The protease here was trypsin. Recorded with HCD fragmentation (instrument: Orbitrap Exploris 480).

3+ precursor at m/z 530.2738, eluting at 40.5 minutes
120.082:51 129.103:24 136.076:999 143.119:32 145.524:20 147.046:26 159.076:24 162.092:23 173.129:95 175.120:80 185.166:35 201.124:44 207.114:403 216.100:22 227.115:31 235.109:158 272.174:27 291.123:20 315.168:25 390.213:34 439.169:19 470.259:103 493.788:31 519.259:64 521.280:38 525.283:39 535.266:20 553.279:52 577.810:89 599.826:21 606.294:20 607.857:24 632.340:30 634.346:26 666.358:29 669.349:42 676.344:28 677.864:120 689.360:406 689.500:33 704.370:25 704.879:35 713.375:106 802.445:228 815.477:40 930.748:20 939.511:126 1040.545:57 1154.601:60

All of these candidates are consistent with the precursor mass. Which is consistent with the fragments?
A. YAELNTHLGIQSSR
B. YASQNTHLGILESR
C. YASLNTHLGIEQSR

Option: C; peptide: YASLNTHLGIEQSR.

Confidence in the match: 0.99
Peak annotations: immonium Y = 136.076 | int. AS = 159.076 | int. SL-CO = 173.129 | y1 = 175.120 | int. SL = 201.124 | a2 = 207.114 | int. NT = 216.100 | b2 = 235.109 | int. SLN = 315.168 | y3 = 390.213 | y8++ = 470.259 | y4 = 519.259 | y10++ = 577.810 | y5 = 632.340 | y11++ = 634.346 | y12-NH3++ = 669.349 | y12++ = 677.864 | y6 = 689.360 | y13-H2O++ = 704.370 | y13-NH3++ = 704.879 | y13++ = 713.375 | y7 = 802.445 | y8 = 939.511 | y9 = 1040.545 | y10 = 1154.601